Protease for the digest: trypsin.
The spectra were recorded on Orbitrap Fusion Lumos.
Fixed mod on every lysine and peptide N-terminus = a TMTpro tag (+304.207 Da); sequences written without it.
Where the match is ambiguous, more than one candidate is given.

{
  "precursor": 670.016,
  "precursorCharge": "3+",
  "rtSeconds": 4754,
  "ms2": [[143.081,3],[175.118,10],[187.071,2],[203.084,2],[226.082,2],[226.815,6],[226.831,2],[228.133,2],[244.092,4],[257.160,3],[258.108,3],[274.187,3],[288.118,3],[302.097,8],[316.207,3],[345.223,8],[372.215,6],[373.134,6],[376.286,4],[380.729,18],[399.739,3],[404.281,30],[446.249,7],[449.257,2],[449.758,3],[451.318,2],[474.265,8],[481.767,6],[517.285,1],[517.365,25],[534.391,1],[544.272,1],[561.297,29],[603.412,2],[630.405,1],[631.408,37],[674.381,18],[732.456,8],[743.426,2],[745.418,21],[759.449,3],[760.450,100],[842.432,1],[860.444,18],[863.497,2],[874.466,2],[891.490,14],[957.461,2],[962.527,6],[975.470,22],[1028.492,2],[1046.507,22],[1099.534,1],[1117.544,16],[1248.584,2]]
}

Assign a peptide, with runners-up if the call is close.
  VLNEMAADDALSEAVR | 0.99

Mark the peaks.
175.12 y1 | 274.19 y2 | 345.22 y3 | 474.27 y4 | 561.30 y5 | 674.38 y6 | 745.42 y7 | 860.44 y8 | 975.47 y9 | 1046.51 y10 | 1117.54 y11 | 1248.58 y12 | 404.28 b1 | 517.37 b2 | 631.41 b3 | 760.45 b4 | 891.49 b5 | 962.53 b6 | 257.16 y2-NH3 | 544.27 y5-NH3 | 842.43 y8-H2O | 957.46 y9-H2O | 1028.49 y10-H2O | 1099.53 y11-H2O | 743.43 b4-NH3 | 874.47 b5-NH3 | 376.29 a1 | 603.41 a3 | 732.46 a4 | 863.50 a5 | 143.08 AA internal | 187.07 AD internal | 203.08 MA internal | 226.08 NE-H2O internal | 228.13 LN internal | 244.09 NE internal | 258.11 AAD internal | 288.12 SEA internal | 302.10 ADD internal | 373.13 AADD internal